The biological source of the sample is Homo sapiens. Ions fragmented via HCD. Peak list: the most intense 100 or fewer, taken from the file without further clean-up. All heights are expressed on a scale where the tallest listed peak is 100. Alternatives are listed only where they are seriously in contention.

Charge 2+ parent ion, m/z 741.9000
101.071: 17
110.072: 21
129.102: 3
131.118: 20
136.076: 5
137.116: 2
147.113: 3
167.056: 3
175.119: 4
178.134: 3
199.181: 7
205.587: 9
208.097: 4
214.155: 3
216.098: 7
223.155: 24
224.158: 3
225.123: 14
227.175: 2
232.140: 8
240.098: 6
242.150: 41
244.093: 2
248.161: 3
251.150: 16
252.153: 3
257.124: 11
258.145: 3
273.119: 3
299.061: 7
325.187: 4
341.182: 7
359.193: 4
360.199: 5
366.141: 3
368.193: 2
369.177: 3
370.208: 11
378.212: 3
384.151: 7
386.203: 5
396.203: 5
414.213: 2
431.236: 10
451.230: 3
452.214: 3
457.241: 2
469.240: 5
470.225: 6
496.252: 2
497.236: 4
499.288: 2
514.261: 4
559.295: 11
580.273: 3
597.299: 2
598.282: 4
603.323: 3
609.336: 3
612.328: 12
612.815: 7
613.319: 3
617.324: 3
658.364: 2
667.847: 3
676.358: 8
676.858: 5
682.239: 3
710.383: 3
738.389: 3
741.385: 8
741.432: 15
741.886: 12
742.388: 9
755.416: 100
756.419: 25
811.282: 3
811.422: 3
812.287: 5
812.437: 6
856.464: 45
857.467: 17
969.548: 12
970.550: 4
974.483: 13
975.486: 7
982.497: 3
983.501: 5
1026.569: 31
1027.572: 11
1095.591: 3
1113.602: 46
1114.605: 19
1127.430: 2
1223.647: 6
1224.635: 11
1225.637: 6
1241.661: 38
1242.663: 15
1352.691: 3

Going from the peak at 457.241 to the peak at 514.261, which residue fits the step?
The separation is 57.020, consistent with glycine (G) at residue mass 57.021.

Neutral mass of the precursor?
Computed: 1481.785 Da. Method: (m/z − 1.00728) × 2.

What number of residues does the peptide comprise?
14 residues in total.

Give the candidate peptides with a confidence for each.
IQQSGLTPVQAQGR, 90%

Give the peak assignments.
immonium Q 101.071 | y1 175.119 | a2 214.155 | QS internal 216.098 | b2-NH3 225.123 | y2 232.140 | b2 242.150 | QQ internal 257.124 | SGL internal 258.145 | QSG internal 273.119 | PVQ internal 325.187 | SGLT internal 359.193 | y3 360.199 | b3 370.208 | y7^2+ 378.212 | QSGL internal 386.203 | y4-NH3 414.213 | y4 431.236 | b4 457.241 | b5-H2O 496.252 | b5-NH3 497.236 | b5 514.261 | y5 559.295 | b6-H2O 609.336 | y12-H2O^2+ 612.328 | y12-NH3^2+ 612.815 | y12-NH3^2+ isotope 613.319 | y6 658.364 | y13-H2O^2+ 676.358 | y13-H2O^2+ isotope 676.858 | b7-H2O 710.383 | y7-NH3 738.389 | y7 755.416 | y7 isotope 756.419 | y8 856.464 | y8 isotope 857.467 | y9 969.548 | y9 isotope 970.550 | y10 1026.569 | y10 isotope 1027.572 | y11-H2O 1095.591 | y11 1113.602 | y11 isotope 1114.605 | y12-H2O 1223.647 | y12-NH3 1224.635 | y12-NH3 isotope 1225.637 | y12 1241.661 | y12 isotope 1242.663 | y13-NH3 1352.691

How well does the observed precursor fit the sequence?
From the calculated m/z, 741.9048, an error of -6.5 ppm follows.

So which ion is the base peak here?
The ion y7 gives the peak at m/z 755.416; it corresponds to the last 7 residues (PVQAQGR), charge 1+.

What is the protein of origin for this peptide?
Probable tRNA(His) guanylyltransferase (THG1L, Q9NWX6), residues 194 to 207.

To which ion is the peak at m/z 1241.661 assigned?
The ion at m/z 1241.661 is y12, corresponding to the last 12 residues (QSGLTPVQAQGR), charge 1+.